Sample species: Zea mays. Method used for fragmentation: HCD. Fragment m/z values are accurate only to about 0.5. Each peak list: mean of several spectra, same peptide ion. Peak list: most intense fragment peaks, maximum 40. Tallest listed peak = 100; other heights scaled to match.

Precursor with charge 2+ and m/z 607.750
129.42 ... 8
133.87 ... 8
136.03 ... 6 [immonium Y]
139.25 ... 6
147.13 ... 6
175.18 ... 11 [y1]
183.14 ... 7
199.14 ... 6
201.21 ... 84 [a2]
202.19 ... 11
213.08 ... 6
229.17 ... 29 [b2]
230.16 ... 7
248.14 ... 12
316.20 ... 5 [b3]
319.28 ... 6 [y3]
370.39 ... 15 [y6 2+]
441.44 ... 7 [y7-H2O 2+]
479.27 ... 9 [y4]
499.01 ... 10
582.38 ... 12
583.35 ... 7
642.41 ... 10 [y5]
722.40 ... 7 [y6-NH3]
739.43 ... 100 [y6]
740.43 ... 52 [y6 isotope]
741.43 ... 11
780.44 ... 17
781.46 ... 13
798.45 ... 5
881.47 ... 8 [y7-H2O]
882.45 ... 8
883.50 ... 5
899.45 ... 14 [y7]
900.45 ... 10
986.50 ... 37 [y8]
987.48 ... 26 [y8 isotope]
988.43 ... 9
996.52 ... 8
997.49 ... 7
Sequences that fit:
#1 DISC(cam)PYC(cam)GSR, 0.99
Formula: C48H75N15O18S2
Theoretical neutral mass: 1213.4856 Da
Intensity explained: 68%
Backbone bonds with an ion: 7 of 9